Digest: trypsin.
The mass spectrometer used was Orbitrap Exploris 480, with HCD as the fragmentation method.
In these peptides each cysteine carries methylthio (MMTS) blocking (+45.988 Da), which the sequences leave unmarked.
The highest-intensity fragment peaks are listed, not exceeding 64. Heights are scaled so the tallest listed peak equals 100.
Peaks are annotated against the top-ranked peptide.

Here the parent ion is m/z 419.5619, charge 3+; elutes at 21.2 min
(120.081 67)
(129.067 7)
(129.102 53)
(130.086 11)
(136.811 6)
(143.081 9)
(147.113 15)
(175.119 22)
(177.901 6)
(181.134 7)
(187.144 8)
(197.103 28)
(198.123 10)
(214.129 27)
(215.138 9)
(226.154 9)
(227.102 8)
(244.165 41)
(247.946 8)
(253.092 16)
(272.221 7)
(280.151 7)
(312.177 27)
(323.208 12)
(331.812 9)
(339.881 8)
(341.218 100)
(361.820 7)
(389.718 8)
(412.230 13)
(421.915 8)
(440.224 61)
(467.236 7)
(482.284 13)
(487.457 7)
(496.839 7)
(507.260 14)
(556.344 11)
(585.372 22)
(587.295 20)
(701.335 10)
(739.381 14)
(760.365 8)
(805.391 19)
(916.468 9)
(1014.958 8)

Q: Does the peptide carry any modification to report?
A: No, none.

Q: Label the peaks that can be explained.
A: 147.113 = y1, 244.165 = y2, 341.218 = y3, 556.344 = y5, 214.129 = b2, 440.224 = b4, 587.295 = b5, 701.335 = b6, 916.468 = b8, 507.260 = b9++, 129.102 = y1-H2O, 130.086 = y1-NH3, 226.154 = y2-H2O, 323.208 = y3-H2O, 197.103 = b2-NH3, 412.230 = a4, 227.102 = int. PE, 120.081 = immonium F

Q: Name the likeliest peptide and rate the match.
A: GRPEFNSKPPK
Match confidence: secure